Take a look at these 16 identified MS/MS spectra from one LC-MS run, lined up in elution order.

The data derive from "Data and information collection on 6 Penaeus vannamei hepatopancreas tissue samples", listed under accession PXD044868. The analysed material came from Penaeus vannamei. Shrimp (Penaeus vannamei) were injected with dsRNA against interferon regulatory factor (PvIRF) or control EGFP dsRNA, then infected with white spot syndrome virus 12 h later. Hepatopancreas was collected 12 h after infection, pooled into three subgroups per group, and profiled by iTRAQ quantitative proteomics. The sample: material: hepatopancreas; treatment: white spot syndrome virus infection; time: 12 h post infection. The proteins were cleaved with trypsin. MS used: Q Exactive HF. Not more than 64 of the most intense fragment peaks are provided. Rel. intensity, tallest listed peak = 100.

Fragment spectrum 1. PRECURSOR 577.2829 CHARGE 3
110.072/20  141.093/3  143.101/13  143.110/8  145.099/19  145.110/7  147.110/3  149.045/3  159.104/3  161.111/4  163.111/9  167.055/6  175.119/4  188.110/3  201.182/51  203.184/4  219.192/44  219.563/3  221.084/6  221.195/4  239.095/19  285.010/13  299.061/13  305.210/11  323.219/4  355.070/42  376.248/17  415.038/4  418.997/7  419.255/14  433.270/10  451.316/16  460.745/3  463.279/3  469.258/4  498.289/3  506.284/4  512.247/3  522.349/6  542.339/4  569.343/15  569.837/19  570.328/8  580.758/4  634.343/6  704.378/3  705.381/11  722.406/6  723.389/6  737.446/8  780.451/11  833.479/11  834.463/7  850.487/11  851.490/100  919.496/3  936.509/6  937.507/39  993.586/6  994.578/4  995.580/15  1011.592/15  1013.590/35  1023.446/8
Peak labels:
mz,ion
175.119,y1 +R
1023.446,y10
580.758,y11 2+ +H
433.270,b1 +(itraq8)-Q
570.328,b2 +H
512.247,b7 2+
542.339,a2
110.072,Imm-H
305.210,intact tag
Interpretation: (itraq8)-QHHGDSGLTASC(cam)R
P(correct): 0.90
Also possible: none found
Mods: an iTRAQ 8-plex tag on the N-terminus and carbamidomethylation on C12
Theoretical neutral mass: 1728.8269 Da
Error: +0.0 ppm
Cleavages seen: 5 of 12
Organism: Penaeus vannamei
Stretches of unproven order: G4-G7, L8-C12

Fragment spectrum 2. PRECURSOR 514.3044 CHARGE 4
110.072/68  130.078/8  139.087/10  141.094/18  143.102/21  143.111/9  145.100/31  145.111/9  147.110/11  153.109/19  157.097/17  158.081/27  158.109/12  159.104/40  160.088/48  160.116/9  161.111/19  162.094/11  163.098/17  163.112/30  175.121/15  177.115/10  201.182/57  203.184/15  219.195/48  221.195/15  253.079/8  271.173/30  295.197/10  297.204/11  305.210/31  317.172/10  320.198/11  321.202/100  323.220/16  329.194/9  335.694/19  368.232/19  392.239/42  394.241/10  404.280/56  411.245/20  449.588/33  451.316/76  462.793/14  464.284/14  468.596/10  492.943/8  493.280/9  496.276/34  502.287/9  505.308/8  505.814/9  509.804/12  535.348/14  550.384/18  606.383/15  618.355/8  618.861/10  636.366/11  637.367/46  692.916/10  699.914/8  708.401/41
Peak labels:
mz,ion
451.316,y1 +K(itraq8)
550.384,y2 +V
692.916,y7 2+
404.280,b1 +(itraq8)-V
271.173,b2 2+ +H
335.694,b3 2+ +E
368.232,b4 3+ +K(itraq8)
411.245,b5 3+ +E
449.588,b6 3+ +D
468.596,b7 3+ +G
509.804,prec-H2O 4+
110.072,Imm-H
305.210,intact tag
Interpretation: (itraq8)-VHEK(itraq8)EDGTVK(itraq8)
P(correct): 0.99
Also possible: none found
Mods: an iTRAQ 8-plex tag on the N-terminus, an iTRAQ 8-plex tag on K4 and an iTRAQ 8-plex tag on K10
Theoretical neutral mass: 2053.1936 Da
Error: -2.5 ppm
Cleavages seen: 9 of 9
Organism: Penaeus vannamei
Stretches of unproven order: none

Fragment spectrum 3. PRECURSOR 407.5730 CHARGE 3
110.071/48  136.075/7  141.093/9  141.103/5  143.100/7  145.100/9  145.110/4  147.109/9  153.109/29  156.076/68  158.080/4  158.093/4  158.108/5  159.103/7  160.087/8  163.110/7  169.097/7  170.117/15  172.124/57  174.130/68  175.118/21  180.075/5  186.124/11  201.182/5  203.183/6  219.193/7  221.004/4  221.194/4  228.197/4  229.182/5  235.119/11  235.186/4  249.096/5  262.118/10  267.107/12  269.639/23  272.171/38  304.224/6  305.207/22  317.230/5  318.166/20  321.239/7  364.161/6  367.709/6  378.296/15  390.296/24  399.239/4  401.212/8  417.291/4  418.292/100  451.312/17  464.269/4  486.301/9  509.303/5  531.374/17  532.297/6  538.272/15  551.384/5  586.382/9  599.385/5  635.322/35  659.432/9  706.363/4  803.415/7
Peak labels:
mz,ion
175.118,y1 +R
272.171,y2 +P
401.212,y3 +E
538.272,y4 +H
269.639,y4 2+
635.322,y5 +P
318.166,y5 2+
706.363,y6 +A
803.415,y7 +P
418.292,b1 +(itraq8)-L
586.382,b3 +PA
158.093,y1-NH3
390.296,a1
364.161,int PHE
110.071,Imm-H
Interpretation: (itraq8)-LPAPHEPR
P(correct): 0.99
Also possible: none found
Mods: an iTRAQ 8-plex tag on the N-terminus
Theoretical neutral mass: 1219.6980 Da
Error: -0.7 ppm
Cleavages seen: 7 of 7
Stretches of unproven order: none

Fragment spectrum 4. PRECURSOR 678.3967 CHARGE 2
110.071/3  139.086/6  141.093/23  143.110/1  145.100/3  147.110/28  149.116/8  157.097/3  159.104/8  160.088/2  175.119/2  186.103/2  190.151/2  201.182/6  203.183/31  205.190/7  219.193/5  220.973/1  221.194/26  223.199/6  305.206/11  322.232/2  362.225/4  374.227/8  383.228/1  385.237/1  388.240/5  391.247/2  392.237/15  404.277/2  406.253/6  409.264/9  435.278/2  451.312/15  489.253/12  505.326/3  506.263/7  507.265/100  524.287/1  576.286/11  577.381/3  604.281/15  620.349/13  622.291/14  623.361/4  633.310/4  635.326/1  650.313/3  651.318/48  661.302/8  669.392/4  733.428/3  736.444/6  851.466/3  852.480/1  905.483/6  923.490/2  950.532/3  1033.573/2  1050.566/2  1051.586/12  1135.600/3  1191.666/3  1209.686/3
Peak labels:
mz,ion
451.312,y1 +K(itraq8)
623.361,y3 +GD
736.444,y4 +L
851.466,y5 +D
950.532,y6 +V
406.253,b1 +(itraq8)-T
505.326,b2 +V
620.349,b3 +D
733.428,b4 +L
905.483,b6 +GD
669.392,prec-H2O 2+
305.206,intact tag
Interpretation: (itraq8)-TVDLGDK(itraq8)
P(correct): 0.90
Also possible: none found
Mods: an iTRAQ 8-plex tag on the N-terminus and an iTRAQ 8-plex tag on K7
Theoretical neutral mass: 1354.7918 Da
Error: -9.5 ppm
Cleavages seen: 5 of 6
Organism: Penaeus vannamei
Stretches of unproven order: G5-D6

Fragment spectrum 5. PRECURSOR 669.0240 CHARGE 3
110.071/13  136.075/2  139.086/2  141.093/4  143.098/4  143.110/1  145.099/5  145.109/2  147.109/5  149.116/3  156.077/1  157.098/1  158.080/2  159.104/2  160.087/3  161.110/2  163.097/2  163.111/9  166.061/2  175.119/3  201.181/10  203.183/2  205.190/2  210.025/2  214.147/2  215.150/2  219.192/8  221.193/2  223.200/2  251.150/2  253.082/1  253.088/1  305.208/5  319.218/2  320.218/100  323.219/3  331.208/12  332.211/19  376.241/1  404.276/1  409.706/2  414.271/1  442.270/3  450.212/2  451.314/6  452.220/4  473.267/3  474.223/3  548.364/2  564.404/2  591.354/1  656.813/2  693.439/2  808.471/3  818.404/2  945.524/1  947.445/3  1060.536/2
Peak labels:
mz,ion
451.314,y1 +K(itraq8)
564.404,y2 +L
693.439,y3 +E
808.471,y4 +D
945.524,y5 +H
473.267,y5 2+
442.270,b1 +(itraq8)-H
818.404,b4 +FND
409.706,b4 2+
947.445,b5 +E
474.223,b5 2+
1060.536,b6 +I
656.813,b8 2+ +HD
414.271,a1
110.071,Imm-H
305.208,intact tag
Interpretation: (itraq8)-HFNDEIHDELK(itraq8)
P(correct): 0.99
Also possible: none found
Mods: an iTRAQ 8-plex tag on the N-terminus and an iTRAQ 8-plex tag on K11
Theoretical neutral mass: 2004.0526 Da
Error: -1.2 ppm
Cleavages seen: 8 of 10
Organism: Penaeus vannamei
Stretches of unproven order: F2-D4

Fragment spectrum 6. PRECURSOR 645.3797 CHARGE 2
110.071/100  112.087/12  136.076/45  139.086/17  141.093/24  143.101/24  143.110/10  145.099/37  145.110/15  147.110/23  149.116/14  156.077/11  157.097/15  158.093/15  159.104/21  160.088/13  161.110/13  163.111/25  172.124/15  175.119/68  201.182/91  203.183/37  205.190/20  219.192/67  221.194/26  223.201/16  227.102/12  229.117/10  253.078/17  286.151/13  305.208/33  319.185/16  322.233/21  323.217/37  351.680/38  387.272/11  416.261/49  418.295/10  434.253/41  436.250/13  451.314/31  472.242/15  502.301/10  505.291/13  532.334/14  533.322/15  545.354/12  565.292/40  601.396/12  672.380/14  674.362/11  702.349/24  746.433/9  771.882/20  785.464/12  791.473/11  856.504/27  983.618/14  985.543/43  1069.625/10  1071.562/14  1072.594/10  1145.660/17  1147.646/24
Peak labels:
mz,ion
175.119,y1 +R
672.380,y6
785.464,y7 +L
856.504,y8 +A
434.253,b1 +(itraq8)-E
505.291,b2 +A
746.433,b5 +LAG
158.093,y1-NH3
286.151,y2-NH3
112.087,Imm-R-NH3
Interpretation: (itraq8)-EALAGLQQR
P(correct): 0.90
Also possible: none found
Mods: an iTRAQ 8-plex tag on the N-terminus
Theoretical neutral mass: 1288.7406 Da
Error: +3.3 ppm
Cleavages seen: 5 of 8
Organism: Penaeus vannamei
Stretches of unproven order: A4-G5, L6-Q8

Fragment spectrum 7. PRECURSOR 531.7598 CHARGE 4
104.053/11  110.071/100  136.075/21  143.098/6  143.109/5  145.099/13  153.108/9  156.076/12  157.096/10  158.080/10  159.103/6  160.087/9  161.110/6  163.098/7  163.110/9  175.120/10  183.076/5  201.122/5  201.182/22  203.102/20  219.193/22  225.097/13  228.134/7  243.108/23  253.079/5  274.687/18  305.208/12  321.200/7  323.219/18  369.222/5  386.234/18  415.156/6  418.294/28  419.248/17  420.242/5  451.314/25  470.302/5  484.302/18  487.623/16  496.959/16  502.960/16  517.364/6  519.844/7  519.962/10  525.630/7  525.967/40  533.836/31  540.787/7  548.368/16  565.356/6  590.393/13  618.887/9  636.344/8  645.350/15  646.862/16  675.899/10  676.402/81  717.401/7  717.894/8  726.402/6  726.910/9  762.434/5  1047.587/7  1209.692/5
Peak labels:
mz,ion
451.314,y1 +K(itraq8)
548.368,y2 +P
274.687,y2 2+
419.248,b1 +(itraq8)-N
104.053,Imm-M
136.075,Imm-Y
Interpretation: (itraq8)-NMDDTMEQYGSPK(itraq8)
P(correct): 0.90
Also possible: none found
Mods: an iTRAQ 8-plex tag on the N-terminus and an iTRAQ 8-plex tag on K13
Theoretical neutral mass: 2123.0125 Da
Error: -1.1 ppm
Cleavages seen: 3 of 12
Stretches of unproven order: M2-S11

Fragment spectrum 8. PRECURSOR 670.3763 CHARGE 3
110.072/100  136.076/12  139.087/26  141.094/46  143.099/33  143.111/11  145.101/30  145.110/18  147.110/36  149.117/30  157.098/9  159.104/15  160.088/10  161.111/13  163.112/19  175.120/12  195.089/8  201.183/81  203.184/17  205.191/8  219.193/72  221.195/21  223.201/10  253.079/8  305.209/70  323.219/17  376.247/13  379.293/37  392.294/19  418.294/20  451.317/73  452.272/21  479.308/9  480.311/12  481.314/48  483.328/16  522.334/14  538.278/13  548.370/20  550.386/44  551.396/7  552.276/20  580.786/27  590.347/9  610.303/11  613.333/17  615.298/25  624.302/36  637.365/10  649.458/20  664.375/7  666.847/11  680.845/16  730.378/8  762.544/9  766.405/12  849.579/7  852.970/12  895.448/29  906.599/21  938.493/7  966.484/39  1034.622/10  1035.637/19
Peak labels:
mz,ion
451.317,y1 +K(itraq8)
550.386,y2 +V
649.458,y3 +V
762.544,y4 +L
849.579,y5 +S
906.599,y6 +G
522.334,y7 2+ +H
637.365,b3 +(itraq8)-FGQ
766.405,b4 +E
895.448,b5 +E
966.484,b6 +A
552.276,b7 2+ +H
580.786,b8 2+ +G
624.302,b9 2+ +S
680.845,b10 2+ +L
730.378,b11 2+ +V
615.298,b9-H2O 2+
481.314,a2
938.493,a6
664.375,prec-H2O 3+
110.072,Imm-H
Interpretation: (itraq8)-FGQEEAHGSLVVK(itraq8)
P(correct): 0.99
Also possible: none found
Mods: an iTRAQ 8-plex tag on the N-terminus and an iTRAQ 8-plex tag on K13
Theoretical neutral mass: 2008.1203 Da
Error: -6.6 ppm
Cleavages seen: 10 of 12
Organism: Penaeus vannamei
Stretches of unproven order: F1-Q3

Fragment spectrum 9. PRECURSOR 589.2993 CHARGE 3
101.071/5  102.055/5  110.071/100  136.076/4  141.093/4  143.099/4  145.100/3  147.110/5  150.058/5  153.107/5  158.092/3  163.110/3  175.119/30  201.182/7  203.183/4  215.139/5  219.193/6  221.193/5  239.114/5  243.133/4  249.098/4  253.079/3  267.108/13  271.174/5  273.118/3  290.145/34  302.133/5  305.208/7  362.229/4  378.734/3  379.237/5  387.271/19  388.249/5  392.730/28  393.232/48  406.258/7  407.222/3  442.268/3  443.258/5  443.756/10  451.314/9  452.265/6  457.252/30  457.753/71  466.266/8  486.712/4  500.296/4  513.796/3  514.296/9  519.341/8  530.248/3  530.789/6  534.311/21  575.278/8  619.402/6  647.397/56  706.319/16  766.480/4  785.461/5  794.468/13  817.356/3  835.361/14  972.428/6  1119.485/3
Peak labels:
mz,ion
175.119,y1 +R
290.145,y2 +D
575.278,y5 +GLD
706.319,y6 +M
835.361,y7 +E
972.428,y8 +H
486.712,y8 2+
1119.485,y9 +F
406.258,b1 +(itraq8)-T
519.341,b2 +L
647.397,b3 +Q
794.468,b4 +F
466.266,b5 2+ +H
530.789,b6 2+ +E
158.092,y1-NH3
273.118,y2-NH3
817.356,y7-H2O
457.753,b5-NH3 2+
619.402,a3
766.480,a4
239.114,int HE-CO
249.098,int HE-H2O
267.108,int HE
101.071,Imm-Q
102.055,Imm-E
110.071,Imm-H
Interpretation: (itraq8)-TLQFHEMGLDDR
P(correct): 0.99
Also possible: none found
Mods: an iTRAQ 8-plex tag on the N-terminus
Theoretical neutral mass: 1764.8772 Da
Error: -0.6 ppm
Cleavages seen: 9 of 11
Organism: Penaeus vannamei
Stretches of unproven order: G8-D10

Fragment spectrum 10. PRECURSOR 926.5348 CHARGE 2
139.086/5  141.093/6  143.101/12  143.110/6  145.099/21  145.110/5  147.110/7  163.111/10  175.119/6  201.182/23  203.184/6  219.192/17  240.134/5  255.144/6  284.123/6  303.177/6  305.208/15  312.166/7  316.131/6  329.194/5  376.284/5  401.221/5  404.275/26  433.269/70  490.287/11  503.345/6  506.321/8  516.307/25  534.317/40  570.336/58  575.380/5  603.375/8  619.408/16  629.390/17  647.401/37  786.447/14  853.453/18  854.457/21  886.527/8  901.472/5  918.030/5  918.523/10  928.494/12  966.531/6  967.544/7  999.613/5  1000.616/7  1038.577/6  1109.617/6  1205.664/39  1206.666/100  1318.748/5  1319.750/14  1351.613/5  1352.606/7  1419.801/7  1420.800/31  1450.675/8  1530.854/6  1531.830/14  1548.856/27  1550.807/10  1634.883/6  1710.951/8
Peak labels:
mz,ion
175.119,y1 +R
329.194,y3 +GP
570.336,y5 +LQ
853.453,y8 +PAD
966.531,y9 +L
1205.664,y12 +PAA
1318.748,y13 +L
1419.801,y14 +T
433.269,b1 +(itraq8)-Q
534.317,b2 +T
647.401,b3 +L
886.527,b6 +PAA
999.613,b7 +L
255.144,y2-NH3
312.166,y3-NH3
516.307,b2-H2O
629.390,b3-H2O
506.321,a2
619.408,a3
918.030,prec-NH3 2+
240.134,int PAA
284.123,int PAD
Interpretation: (itraq8)-QTLPAALPADLQGPR
P(correct): 0.99
Also possible: none found
Mods: an iTRAQ 8-plex tag on the N-terminus
Theoretical neutral mass: 1851.0521 Da
Error: +1.6 ppm
Cleavages seen: 8 of 14
Organism: Penaeus vannamei
Stretches of unproven order: P4-A6, P8-D10, L11-Q12, G13-P14

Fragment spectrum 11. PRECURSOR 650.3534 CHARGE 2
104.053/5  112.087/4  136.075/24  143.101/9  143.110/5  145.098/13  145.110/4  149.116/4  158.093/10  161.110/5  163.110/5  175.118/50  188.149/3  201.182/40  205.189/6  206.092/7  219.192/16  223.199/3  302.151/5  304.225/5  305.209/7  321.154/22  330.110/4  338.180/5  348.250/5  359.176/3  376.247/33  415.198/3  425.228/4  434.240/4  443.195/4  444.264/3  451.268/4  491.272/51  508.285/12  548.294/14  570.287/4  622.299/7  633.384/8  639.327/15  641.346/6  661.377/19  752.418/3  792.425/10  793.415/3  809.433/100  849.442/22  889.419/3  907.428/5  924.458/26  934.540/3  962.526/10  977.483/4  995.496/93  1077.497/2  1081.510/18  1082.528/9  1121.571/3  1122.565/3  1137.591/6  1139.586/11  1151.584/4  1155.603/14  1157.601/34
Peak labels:
mz,ion
175.118,y1 +R
338.180,y2 +Y
451.268,y3 +L
508.285,y4 +G
639.327,y5 +M
752.418,y6 +I
809.433,y7 +G
924.458,y8 +D
376.247,b1 +(itraq8)-A
491.272,b2 +D
548.294,b3 +G
661.377,b4 +I
792.425,b5 +M
849.442,b6 +G
962.526,b7 +L
158.093,y1-NH3
321.154,y2-NH3
434.240,y3-NH3
622.299,y5-NH3
907.428,y8-NH3
348.250,a1
633.384,a4
641.346,prec-H2O 2+
302.151,int GIM
359.176,int GIMG
104.053,Imm-M
112.087,Imm-R-NH3
136.075,Imm-Y
305.209,intact tag
Interpretation: (itraq8)-ADGIMGLYR
P(correct): 0.99
Also possible: none found
Mods: an iTRAQ 8-plex tag on the N-terminus
Theoretical neutral mass: 1298.6960 Da
Error: -2.9 ppm
Cleavages seen: 8 of 8
Stretches of unproven order: none

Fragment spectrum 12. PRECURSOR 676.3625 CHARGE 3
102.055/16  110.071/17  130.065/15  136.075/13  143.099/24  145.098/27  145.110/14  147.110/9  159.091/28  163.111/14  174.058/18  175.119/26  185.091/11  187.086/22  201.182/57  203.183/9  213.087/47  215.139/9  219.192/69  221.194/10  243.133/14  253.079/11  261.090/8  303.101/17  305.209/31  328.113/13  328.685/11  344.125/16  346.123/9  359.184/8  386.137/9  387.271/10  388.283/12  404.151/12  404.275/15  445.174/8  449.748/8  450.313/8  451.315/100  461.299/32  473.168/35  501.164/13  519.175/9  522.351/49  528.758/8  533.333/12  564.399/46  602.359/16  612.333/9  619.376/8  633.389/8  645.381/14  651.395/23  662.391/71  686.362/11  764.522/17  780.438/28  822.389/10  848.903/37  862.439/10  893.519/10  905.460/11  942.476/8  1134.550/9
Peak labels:
mz,ion
175.119,y1 +R
359.184,y5 2+
686.362,y11 2+
404.275,b1 +(itraq8)-V
328.685,b3 2+ +HD
449.748,b5 2+ +LE
102.055,Imm-E
110.071,Imm-H
305.209,intact tag
Interpretation: (itraq8)-VHDLEIALDEEQRR
P(correct): 0.90
Also possible: none found
Mods: an iTRAQ 8-plex tag on the N-terminus
Theoretical neutral mass: 2026.0750 Da
Error: -4.6 ppm
Cleavages seen: 5 of 13
Organism: Penaeus vannamei
Stretches of unproven order: H2-D3, L4-E5, I6-D9, E10-R13

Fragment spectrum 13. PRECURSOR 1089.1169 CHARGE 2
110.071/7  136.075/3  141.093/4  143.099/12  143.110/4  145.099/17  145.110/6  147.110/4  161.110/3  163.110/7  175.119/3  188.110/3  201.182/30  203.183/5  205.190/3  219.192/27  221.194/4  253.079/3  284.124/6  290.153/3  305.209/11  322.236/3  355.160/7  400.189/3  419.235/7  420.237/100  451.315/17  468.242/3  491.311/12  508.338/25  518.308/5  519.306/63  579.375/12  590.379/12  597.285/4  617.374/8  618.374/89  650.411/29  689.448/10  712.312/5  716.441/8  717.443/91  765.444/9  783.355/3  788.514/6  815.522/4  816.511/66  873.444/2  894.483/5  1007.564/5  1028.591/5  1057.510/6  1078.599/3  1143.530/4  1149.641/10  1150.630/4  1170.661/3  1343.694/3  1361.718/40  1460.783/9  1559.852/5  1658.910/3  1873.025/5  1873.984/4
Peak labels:
mz,ion
451.315,y1 +K(itraq8)
508.338,y2 +G
579.375,y3 +A
650.411,y4 +A
765.444,y5 +D
894.483,y6 +E
1007.564,y7 +L
1078.599,y8 +A
1149.641,y9 +A
1361.718,y11 +PD
1460.783,y12 +V
1559.852,y13 +V
1658.910,y14 +V
420.237,b1 +(itraq8)-D
519.306,b2 +V
618.374,b3 +V
717.443,b4 +V
816.511,b5 +V
1028.591,b7 +PD
1170.661,b9 +AA
1343.694,y11-H2O
491.311,a2
590.379,a3
689.448,a4
788.514,a5
284.124,int PDA
355.160,int PDAA
468.242,int PDAAL
597.285,int PDAALE
305.209,intact tag
Interpretation: (itraq8)-DVVVVPDAALEDAAGK(itraq8)
P(correct): 0.99
Also possible: none found
Mods: an iTRAQ 8-plex tag on the N-terminus and an iTRAQ 8-plex tag on K16
Theoretical neutral mass: 2176.2201 Da
Error: -0.4 ppm
Cleavages seen: 14 of 15
Stretches of unproven order: P6-D7

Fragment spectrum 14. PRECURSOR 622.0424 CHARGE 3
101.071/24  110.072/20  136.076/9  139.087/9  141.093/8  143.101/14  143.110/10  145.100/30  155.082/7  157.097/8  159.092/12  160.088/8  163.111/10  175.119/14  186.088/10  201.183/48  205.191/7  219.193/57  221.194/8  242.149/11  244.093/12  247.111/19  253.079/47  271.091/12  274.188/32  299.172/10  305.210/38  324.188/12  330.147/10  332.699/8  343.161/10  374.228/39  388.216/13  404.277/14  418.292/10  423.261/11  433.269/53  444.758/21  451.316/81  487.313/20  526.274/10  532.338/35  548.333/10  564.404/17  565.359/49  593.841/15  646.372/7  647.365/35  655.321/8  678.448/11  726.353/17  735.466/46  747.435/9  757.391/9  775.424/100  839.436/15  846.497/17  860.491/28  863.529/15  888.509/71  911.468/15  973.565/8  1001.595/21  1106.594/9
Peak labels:
mz,ion
451.316,y1 +K(itraq8)
565.359,y2 +N
678.448,y3 +L
735.466,y4 +G
863.529,y5 +Q
433.269,b1 +(itraq8)-Q
532.338,b2 +V
647.365,b3 +D
775.424,b4 +Q
888.509,b5 +L
1001.595,b6 +L
548.333,y2-NH3
846.497,y5-NH3
747.435,a4
299.172,int LQG
343.161,int VDQ
101.071,Imm-Q
305.210,intact tag
Interpretation: (itraq8)-QVDQLLQGLNK(itraq8)
P(correct): 0.99
Also possible: none found
Mods: an iTRAQ 8-plex tag on the N-terminus and an iTRAQ 8-plex tag on K11
Theoretical neutral mass: 1863.1039 Da
Error: +0.8 ppm
Cleavages seen: 10 of 10
Organism: Penaeus vannamei
Stretches of unproven order: none

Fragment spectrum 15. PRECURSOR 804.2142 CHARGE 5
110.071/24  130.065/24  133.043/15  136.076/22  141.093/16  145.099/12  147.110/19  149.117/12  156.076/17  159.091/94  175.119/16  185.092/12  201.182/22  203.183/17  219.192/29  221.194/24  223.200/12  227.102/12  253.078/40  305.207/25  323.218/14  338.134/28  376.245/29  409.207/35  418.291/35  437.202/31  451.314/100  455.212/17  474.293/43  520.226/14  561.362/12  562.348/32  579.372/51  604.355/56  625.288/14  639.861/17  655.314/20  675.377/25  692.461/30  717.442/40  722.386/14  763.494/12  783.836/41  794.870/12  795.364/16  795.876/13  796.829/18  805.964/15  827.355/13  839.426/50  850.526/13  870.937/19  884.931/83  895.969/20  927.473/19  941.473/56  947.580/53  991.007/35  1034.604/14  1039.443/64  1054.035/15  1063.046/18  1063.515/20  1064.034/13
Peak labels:
mz,ion
451.314,y1 +K(itraq8)
579.372,y2 +Q
692.461,y3 +L
763.494,y4 +A
850.526,y5 +S
947.580,y6 +P
474.293,y6 2+
1034.604,y7 +S
376.245,b1 +(itraq8)-A
604.355,b3 +ID
717.442,b4 +I
639.861,b10 2+
675.377,b11 2+ +A
884.931,b15 2+
941.473,b16 2+ +I
991.007,b17 2+ +V
1063.046,b19 2+ +SG
561.362,y2-H2O
562.348,y2-NH3
1054.035,b19-H2O 2+
185.092,int SP
110.071,Imm-H
133.043,Imm-C(cam)
159.091,Imm-W
Interpretation: (itraq8)-AIDIPAQGHAASGDC(cam)IVSGWGALTEGGSSPSALQK(itraq8)
P(correct): 0.90
Also possible: none found
Mods: an iTRAQ 8-plex tag on the N-terminus, carbamidomethylation on C15 and an iTRAQ 8-plex tag on K35
Theoretical neutral mass: 4016.0523 Da
Error: -4.4 ppm
Cleavages seen: 16 of 34
Stretches of unproven order: I2-D3, P5-A10, S12-C15, S18-G19, W20-S28

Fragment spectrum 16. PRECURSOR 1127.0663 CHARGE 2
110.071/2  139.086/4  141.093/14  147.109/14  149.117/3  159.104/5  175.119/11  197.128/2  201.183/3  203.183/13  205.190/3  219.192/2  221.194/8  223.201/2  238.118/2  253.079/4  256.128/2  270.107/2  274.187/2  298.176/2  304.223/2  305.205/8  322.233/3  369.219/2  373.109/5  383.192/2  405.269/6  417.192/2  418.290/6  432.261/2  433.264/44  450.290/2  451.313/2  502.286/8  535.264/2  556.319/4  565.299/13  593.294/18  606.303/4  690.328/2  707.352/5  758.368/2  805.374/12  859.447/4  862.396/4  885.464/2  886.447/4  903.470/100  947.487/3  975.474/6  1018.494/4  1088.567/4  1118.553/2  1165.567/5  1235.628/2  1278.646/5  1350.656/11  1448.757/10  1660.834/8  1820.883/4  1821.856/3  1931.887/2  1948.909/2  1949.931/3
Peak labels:
mz,ion
175.119,y1 +R
274.187,y2 +V
535.264,y4 +TC(cam)
606.303,y5 +A
707.352,y6 +T
903.470,y8 +PV
1018.494,y9 +D
1165.567,y10 +F
1278.646,y11 +L
1448.757,y13 +GL
1660.834,y15 +PD
1820.883,y16 +C(cam)
433.264,b1 +(itraq8)-Q
593.294,b2 +C(cam)
805.374,b4 +PD
862.396,b5 +G
975.474,b6 +L
1088.567,b7 +L
1235.628,b8 +F
1350.656,b9 +D
417.192,y3-NH3
690.328,y6-NH3
885.464,y8-H2O
886.447,y8-NH3
405.269,a1
565.299,a2
947.487,a6
1118.553,prec-NH3 2+
197.128,int PV
270.107,int PDG
298.176,int PVT
383.192,int PDGL
Interpretation: (itraq8)-QC(cam)PDGLLFDPVTATC(cam)VR
P(correct): 0.99
Also possible: none found
Mods: an iTRAQ 8-plex tag on the N-terminus, carbamidomethylation on C2 and carbamidomethylation on C15
Theoretical neutral mass: 2252.1236 Da
Error: -2.5 ppm
Cleavages seen: 13 of 16
Organism: Penaeus vannamei
Stretches of unproven order: P3-D4, P10-V11, T14-C15